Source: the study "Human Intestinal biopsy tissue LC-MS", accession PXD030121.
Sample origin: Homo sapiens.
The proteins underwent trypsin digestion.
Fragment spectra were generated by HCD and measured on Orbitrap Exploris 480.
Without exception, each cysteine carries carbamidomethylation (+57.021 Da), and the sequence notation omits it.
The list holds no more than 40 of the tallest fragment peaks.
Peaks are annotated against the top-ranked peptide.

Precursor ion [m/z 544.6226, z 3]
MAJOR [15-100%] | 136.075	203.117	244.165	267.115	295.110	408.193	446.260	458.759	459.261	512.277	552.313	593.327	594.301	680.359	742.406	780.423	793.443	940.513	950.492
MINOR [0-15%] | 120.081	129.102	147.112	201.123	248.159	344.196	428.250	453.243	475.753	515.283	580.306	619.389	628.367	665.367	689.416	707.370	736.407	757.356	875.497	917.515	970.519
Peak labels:
- y5, 580.31
- y8 +PVV, 875.50
- b5, 594.30
- b6 +Y, 757.36
- Imm-Y, 136.08
Proposed sequence: RDPPQYPVVPVHLD (0.45)